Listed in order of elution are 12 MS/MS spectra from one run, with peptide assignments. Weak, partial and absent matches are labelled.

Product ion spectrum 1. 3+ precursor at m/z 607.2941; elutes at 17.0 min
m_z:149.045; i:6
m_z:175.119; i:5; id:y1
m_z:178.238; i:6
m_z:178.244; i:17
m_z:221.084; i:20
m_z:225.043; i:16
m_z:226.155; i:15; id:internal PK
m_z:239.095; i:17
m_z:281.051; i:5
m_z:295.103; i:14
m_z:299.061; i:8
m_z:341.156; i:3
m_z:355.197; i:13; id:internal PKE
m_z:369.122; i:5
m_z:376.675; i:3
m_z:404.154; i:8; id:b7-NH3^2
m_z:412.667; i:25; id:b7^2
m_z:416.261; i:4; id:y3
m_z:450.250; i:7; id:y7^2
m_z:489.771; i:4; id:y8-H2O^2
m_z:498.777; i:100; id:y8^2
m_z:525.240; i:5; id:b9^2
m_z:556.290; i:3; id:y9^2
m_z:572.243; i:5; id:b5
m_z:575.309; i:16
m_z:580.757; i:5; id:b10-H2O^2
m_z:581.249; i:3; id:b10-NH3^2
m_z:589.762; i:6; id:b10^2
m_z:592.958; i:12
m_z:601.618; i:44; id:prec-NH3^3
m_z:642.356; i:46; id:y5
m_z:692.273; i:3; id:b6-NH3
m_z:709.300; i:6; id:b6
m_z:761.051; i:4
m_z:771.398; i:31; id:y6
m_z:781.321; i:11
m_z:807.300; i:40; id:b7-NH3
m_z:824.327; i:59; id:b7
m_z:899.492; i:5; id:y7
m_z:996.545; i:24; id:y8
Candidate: (+43.01)-RGEEGHDPKEPEQLR
Match confidence: leaning
Neutral mass: 1818.860 Da

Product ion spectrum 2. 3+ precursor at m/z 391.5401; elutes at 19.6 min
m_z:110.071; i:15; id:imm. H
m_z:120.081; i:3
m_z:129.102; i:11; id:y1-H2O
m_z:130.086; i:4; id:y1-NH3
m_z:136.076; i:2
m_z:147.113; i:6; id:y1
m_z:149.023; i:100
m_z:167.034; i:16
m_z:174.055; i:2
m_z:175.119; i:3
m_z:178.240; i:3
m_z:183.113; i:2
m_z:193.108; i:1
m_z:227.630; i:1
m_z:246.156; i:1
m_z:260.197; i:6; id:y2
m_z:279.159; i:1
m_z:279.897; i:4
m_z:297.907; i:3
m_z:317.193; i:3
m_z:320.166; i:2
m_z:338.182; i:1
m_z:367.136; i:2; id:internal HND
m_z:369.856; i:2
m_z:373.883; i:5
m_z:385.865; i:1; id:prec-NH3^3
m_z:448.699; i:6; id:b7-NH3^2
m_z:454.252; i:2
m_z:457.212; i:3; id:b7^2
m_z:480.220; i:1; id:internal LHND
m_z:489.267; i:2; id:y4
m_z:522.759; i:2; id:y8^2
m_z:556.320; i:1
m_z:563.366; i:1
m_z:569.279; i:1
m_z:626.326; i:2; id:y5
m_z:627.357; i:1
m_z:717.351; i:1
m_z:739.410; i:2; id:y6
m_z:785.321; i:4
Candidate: KSW(+31.99)LHNDLK
Match confidence: fairly confident
Chemical formula: C52H81N15O16; Neutral mass: 1171.598 Da

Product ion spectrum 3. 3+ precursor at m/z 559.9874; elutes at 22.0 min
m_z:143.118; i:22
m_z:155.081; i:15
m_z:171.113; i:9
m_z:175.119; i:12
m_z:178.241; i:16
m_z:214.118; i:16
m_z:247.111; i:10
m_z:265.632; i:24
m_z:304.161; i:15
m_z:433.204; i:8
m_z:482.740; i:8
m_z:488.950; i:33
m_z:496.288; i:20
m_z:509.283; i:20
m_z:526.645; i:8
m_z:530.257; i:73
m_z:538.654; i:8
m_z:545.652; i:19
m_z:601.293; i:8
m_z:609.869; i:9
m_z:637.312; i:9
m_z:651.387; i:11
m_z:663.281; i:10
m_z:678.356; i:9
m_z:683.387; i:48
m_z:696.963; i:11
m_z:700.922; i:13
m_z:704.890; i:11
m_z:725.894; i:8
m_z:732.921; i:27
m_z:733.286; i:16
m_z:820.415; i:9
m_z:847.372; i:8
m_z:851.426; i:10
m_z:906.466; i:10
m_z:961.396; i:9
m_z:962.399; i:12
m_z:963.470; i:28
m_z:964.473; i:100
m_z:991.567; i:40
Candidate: unidentified
Neutral mass: 1676.940 Da

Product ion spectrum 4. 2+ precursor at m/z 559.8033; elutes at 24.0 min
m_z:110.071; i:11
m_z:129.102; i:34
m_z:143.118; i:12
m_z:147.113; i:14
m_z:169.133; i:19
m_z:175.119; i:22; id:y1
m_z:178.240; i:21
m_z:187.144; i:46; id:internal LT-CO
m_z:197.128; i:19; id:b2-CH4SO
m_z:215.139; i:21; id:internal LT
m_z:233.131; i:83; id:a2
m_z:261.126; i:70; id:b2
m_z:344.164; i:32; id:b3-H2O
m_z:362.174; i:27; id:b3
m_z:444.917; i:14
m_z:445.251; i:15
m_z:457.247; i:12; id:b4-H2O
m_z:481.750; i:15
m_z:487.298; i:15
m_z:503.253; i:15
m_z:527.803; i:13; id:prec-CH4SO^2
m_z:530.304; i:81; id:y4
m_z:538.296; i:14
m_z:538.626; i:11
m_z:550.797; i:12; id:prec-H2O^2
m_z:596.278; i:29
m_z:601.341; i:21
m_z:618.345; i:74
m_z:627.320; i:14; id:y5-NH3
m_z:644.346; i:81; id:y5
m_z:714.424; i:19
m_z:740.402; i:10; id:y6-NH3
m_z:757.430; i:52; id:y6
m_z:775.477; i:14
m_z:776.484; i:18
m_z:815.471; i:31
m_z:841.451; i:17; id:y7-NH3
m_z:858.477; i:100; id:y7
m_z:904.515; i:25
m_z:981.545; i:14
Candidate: M(+15.99)LTINPSK(+43.01)R
Match confidence: fairly confident
Chemical formula: C46H83N15O15S; Neutral mass: 1117.592 Da

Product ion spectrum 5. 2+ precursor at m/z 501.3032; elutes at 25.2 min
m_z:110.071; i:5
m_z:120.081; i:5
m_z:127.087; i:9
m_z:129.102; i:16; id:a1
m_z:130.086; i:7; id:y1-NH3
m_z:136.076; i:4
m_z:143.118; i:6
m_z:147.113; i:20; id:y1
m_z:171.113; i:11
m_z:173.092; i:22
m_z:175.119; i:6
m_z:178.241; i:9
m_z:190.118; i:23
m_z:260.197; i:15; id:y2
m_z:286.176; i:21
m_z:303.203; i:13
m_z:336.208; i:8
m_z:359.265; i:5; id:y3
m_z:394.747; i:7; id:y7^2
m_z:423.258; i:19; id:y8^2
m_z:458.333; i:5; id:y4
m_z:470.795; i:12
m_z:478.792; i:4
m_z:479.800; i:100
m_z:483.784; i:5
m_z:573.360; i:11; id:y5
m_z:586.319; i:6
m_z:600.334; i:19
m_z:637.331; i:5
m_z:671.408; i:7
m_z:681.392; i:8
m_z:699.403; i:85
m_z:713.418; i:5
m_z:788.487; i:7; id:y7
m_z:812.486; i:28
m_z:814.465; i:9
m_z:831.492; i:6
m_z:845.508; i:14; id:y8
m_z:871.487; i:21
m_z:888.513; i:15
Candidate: (+43.01)-LGSKDVVIK
Match confidence: leaning
Lower-ranked matches: LGSK(+43.01)DVVIK [doubtful]
Too few site-determining ions to place the modification firmly.
Neutral mass: 1000.592 Da

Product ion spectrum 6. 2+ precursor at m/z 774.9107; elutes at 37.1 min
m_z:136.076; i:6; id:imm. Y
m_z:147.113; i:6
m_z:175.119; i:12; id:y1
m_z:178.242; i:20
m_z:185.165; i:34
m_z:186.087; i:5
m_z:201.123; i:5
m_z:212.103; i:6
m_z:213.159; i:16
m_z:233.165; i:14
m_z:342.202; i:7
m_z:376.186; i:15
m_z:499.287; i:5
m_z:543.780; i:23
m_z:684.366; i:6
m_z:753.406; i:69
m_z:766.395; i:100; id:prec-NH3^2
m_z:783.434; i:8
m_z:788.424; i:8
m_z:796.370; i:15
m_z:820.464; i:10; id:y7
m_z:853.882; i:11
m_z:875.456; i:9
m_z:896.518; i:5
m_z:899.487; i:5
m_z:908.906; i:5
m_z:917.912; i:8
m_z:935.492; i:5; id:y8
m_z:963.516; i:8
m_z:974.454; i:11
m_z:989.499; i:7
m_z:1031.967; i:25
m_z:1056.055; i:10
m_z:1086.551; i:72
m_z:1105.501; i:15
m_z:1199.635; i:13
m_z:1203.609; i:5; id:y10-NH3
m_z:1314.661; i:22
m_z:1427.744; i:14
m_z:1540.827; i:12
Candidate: (+43.01)-ATIERDGYAQILR
Match confidence: doubtful
Neutral mass: 1547.807 Da

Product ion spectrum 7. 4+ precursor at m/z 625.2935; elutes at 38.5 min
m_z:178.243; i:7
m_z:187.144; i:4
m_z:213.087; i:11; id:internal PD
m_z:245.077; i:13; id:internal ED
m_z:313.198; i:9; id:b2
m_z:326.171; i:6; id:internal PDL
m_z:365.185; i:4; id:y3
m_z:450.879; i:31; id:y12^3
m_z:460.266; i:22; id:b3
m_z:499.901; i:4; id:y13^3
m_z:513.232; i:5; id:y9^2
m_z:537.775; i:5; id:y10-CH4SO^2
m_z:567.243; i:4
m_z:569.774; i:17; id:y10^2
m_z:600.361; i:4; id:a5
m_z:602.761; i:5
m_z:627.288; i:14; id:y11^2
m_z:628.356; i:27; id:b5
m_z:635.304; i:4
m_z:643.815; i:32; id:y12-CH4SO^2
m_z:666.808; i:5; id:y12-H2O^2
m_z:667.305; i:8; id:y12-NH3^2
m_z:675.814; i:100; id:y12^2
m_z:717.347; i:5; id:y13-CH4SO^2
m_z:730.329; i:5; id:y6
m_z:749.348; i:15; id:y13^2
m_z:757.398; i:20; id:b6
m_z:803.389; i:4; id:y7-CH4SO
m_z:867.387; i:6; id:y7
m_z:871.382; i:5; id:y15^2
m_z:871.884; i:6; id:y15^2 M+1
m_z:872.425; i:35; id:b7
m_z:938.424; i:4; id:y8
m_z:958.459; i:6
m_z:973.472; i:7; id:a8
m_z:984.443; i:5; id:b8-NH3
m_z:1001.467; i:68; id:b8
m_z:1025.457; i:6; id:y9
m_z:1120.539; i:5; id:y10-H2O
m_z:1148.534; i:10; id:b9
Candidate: (+43.01)-LRFPAEDEFPDLSAHNNHM(+15.99)AK
Match confidence: fairly confident
Chemical formula: C108H160N32O35S; Neutral mass: 2497.145 Da

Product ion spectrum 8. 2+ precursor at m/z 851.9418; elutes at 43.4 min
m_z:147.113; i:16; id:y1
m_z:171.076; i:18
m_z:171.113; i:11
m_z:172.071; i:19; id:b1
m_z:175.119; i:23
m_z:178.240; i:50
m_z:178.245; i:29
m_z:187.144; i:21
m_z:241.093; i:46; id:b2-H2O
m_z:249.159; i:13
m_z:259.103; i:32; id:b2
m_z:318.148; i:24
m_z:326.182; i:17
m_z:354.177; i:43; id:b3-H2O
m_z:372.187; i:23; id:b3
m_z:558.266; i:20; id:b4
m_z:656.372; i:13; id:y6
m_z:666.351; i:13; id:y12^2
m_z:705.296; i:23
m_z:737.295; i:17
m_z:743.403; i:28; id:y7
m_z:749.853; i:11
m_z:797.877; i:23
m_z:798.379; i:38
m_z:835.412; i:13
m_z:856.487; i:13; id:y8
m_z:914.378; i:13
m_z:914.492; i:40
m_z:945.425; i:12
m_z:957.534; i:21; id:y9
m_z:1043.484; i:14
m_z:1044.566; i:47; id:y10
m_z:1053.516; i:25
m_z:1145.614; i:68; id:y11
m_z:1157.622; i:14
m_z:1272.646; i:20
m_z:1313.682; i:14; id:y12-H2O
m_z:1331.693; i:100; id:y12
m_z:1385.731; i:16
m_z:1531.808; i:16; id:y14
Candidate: (+43.01)-QSIWTSTISSHLATK
Match confidence: fairly confident
Chemical formula: C74H119N21O25; Neutral mass: 1701.869 Da

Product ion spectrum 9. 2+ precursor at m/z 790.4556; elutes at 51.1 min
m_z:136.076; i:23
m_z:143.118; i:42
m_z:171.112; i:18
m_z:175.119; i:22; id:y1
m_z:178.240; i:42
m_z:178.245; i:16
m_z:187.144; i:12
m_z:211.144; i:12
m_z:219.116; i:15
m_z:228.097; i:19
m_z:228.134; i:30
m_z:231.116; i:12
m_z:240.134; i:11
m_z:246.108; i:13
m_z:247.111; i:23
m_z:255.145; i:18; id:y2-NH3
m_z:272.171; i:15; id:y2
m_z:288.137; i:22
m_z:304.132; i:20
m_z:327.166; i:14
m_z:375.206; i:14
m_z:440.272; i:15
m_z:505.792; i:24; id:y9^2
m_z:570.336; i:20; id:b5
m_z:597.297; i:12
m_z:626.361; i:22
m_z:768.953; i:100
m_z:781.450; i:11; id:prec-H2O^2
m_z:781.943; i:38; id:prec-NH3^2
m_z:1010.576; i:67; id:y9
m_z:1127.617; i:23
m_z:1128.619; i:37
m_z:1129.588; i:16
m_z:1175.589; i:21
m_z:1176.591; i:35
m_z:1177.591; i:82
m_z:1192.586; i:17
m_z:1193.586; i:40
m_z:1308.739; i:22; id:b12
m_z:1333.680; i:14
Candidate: (+43.01)-ILSGRPPLGFLNPR
Match confidence: doubtful
Neutral mass: 1578.897 Da

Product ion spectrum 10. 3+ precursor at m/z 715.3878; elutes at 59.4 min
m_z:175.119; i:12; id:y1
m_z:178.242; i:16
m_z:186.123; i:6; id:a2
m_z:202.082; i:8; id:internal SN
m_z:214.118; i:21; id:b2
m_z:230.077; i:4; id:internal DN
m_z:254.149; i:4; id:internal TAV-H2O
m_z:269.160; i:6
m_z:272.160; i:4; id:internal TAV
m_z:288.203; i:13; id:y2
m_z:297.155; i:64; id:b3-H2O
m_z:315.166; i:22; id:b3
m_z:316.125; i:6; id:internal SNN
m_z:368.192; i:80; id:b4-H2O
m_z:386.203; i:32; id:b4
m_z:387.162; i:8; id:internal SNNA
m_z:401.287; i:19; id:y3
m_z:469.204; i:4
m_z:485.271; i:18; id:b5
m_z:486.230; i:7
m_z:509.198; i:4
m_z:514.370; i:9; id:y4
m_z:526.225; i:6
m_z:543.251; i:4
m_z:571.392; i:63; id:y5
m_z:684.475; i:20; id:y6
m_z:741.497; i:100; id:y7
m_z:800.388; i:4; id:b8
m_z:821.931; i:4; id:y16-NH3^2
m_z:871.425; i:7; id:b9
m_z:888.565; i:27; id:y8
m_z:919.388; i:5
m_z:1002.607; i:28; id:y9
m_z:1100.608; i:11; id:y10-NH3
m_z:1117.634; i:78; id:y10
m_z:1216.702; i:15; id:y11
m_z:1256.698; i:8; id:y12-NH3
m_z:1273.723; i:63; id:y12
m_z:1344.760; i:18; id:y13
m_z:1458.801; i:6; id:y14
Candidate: (+43.01)-GLTAVSNNAGVDNFGLGLLLR
Match confidence: fairly confident
Chemical formula: C93H154N28O30; Neutral mass: 2143.142 Da

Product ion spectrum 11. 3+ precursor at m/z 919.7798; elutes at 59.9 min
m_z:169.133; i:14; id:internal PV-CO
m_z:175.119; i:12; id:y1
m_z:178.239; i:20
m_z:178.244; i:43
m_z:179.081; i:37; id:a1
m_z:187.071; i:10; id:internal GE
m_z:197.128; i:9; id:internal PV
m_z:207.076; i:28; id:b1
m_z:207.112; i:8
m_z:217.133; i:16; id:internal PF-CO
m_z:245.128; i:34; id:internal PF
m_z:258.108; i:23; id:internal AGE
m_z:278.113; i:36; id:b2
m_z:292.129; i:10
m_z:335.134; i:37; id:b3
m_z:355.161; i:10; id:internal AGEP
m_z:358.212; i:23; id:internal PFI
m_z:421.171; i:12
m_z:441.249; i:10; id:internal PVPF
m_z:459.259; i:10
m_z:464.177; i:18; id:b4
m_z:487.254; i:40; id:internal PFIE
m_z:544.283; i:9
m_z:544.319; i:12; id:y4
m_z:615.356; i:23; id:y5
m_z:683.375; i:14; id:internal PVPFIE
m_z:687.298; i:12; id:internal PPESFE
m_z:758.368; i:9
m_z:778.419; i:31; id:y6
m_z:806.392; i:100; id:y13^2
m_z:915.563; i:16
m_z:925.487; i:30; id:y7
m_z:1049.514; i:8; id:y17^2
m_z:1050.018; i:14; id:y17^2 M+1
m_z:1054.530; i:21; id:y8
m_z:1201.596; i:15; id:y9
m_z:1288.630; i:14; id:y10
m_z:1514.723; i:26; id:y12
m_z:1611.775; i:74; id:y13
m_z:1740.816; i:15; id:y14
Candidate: (+43.01)-YAGEPVPFIEPPESFEFYAQQLR
Match confidence: fairly confident
Chemical formula: C130H181N29O38; Neutral mass: 2756.318 Da

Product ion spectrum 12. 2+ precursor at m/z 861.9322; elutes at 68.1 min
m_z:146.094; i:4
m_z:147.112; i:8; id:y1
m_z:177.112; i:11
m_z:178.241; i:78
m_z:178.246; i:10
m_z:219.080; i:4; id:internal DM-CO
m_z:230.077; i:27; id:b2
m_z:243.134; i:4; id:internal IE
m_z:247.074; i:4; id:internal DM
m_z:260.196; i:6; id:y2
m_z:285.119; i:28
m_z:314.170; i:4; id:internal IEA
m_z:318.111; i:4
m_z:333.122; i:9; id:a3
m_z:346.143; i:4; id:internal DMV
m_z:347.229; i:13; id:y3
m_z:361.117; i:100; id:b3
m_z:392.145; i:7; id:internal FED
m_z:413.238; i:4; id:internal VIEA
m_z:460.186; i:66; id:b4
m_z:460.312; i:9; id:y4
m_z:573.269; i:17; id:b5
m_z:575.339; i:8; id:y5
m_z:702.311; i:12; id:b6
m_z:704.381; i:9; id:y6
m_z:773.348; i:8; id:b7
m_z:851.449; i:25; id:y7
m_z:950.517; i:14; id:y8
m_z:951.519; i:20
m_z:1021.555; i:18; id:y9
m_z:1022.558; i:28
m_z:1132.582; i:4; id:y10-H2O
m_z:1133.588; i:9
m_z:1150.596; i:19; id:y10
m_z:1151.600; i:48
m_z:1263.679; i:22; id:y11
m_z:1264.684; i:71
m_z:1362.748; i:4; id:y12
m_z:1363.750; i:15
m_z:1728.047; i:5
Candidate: (+43.01)-ADMVIEAVFEDLSLK
Match confidence: fairly confident
Chemical formula: C76H123N17O26S; Neutral mass: 1721.850 Da

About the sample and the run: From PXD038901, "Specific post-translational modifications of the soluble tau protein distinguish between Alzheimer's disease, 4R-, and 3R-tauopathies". The sample derives from Homo sapiens. Sample conditions: material: post mortem brain cortex. The proteins underwent trypsin digestion. Fragmentation was carried out by HCD, with Orbitrap Fusion Lumos as the instrument.